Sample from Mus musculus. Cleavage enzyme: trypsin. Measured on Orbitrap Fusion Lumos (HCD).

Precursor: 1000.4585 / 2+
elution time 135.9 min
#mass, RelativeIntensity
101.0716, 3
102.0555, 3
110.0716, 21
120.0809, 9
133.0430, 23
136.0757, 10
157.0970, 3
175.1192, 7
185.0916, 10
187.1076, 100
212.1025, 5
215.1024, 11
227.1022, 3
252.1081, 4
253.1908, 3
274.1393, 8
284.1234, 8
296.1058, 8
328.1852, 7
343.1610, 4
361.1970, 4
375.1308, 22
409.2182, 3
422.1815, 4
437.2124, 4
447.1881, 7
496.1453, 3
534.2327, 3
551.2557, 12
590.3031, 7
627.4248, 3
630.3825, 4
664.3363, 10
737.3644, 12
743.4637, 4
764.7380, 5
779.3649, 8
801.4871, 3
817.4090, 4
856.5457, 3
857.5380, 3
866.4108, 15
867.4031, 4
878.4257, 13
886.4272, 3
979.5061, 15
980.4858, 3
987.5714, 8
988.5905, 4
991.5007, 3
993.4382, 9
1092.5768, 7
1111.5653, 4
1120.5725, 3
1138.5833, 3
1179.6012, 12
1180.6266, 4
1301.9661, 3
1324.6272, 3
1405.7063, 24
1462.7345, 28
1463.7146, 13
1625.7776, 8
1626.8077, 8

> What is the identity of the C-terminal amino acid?
Arginine [R].

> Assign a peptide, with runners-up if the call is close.
* DVC[Carbamidomethyl]YGPESLIEFTQWR (prob. 99%)

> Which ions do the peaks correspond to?
101.0716 imm. Q, 102.0555 imm. E, 120.0809 imm. F, 133.0430 imm. C(cam), 136.0757 imm. Y, 175.1192 y1, 187.1076 a2, 215.1024 b2, 227.1022 int PE, 284.1234 int GPE, 361.1970 y2, 375.1308 b3, 447.1881 int YGPE, 590.3031 y4, 737.3644 y5, 866.4108 y6, 979.5061 y7, 1092.5768 y8, 1179.6012 y9, 1405.7063 y11, 1462.7345 y12, 1625.7776 y13

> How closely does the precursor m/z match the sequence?
The error is -6.1 ppm relative to the theoretical m/z of 1000.4646.

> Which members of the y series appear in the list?
y1, y2, y4, y5, y6, y7, y8, y9, y11, y12 and y13.

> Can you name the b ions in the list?
b2 and b3.

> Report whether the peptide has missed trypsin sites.
Count: 0.